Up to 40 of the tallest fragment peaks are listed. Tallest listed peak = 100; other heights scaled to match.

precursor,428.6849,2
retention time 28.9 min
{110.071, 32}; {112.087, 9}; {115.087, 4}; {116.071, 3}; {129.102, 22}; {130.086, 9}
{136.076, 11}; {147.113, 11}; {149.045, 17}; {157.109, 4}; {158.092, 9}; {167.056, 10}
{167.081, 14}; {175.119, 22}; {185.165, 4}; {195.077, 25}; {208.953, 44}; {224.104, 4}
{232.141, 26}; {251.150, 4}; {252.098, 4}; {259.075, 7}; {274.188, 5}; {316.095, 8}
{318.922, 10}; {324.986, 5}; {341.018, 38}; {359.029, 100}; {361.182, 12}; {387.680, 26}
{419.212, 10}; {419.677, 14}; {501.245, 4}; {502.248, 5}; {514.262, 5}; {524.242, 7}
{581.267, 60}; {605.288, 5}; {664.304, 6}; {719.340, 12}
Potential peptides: {"QM[Oxidation]GYEGR": "99%"}
Modifications: oxidation on M2
Calculated monoisotopic mass: 855.3545 Da
Error: +0.9 ppm
Share of listed intensity explained: 31%
Backbone bonds with an ion: 5 of 6
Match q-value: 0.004
Protein match: CoA ester lyase (GQ588_06385, A0A857DIJ0)
Location: 213-219
Organism: Dehalobacter restrictus
Neutral mass: 855.355 Da
Order taken from the database: Q1-M2
Peak identities: 112.087 is immonium R-NH3 | 136.076 is immonium Y | 157.109 is y(1)-H2O | 158.092 is y(1)-NH3 | 175.119 is y(1) | 232.141 is y(2) | 259.075 is b(2)-NH3 | 316.095 is b(3)-NH3 | 361.182 is y(3) | 419.677 is precursor-H2O 2+ | 524.242 is y(4) | 581.267 is y(5) | 664.304 is y(6)-CH4SO

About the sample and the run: The specimen is from Dehalobacter restrictus. For digestion, trypsin was used. How were the spectra acquired? On Orbitrap Exploris 480, using HCD.